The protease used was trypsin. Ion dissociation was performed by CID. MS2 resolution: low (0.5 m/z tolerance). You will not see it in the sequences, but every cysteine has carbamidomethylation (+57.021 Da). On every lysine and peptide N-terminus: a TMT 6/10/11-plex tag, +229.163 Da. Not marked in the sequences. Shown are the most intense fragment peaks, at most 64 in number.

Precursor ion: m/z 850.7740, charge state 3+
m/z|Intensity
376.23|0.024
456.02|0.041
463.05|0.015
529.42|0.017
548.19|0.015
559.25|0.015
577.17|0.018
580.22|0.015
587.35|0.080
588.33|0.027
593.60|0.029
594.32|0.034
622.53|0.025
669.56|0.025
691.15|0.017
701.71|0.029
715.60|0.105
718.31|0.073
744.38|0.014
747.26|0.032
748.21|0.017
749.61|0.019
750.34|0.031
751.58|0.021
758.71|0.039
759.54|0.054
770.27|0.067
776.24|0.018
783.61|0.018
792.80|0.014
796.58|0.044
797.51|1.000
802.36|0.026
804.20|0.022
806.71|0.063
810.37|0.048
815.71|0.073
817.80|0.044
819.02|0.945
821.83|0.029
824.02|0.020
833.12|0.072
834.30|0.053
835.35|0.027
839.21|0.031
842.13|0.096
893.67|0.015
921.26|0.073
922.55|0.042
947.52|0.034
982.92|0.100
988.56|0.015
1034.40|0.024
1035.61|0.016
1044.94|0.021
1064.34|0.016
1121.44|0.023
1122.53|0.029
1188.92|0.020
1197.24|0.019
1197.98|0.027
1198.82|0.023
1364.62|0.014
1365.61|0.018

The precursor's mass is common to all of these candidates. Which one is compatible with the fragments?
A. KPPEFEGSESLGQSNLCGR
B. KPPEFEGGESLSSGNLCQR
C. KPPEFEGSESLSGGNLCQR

B, sequence KPPEFEGGESLSSGNLCQR.

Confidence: 99%
Ions assigned: b1 = 587.35; b1 M+1 = 588.33; b9++ = 715.60; y8 = 921.26; y18++ = 982.92; y9 = 1034.40; y10 = 1121.44